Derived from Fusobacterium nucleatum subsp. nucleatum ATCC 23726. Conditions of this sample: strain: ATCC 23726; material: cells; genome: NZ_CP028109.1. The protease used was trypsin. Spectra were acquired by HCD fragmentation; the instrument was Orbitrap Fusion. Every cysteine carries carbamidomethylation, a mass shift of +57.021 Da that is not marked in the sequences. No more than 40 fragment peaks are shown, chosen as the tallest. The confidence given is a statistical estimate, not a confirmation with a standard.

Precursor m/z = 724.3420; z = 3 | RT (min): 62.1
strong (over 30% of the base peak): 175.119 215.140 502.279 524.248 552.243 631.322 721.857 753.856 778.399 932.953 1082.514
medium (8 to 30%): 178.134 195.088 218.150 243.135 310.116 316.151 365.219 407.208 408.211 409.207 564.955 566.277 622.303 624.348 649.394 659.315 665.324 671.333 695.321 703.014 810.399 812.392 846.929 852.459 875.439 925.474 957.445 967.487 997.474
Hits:
* LEDGHITVERPNDEPFM[Oxidation]R: 90%
Molecular formula: C92H143N27O32S
Precursor mass error: -3.3 ppm
Explained intensity: 61%
Backbone bonds with an ion: 6 of 17
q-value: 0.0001
Protein: Large ribosomal subunit protein uL6 (rplF, Q8RIH1)
Residues: 45-62
Taxon: Fusobacterium nucleatum
Neutral mass: 2170.004 Da
Fragment assignments: 721.857 [y12-CH4SO^2], 778.399 [y13-CH4SO^2], 631.322 [y5-CH4SO], 524.248 [a5], 552.243 [b5], 215.140 [a2], 753.856 [y12^2], 502.279 [y4-CH4SO], 175.119 [y1], 957.445 [y8-CH4SO], 810.399 [y13^2], 310.116 [int. DGH], 703.014 [precursor-CH4SO^3], 665.324 [b6], 243.135 [b2], 695.321 [y5], 566.277 [y4]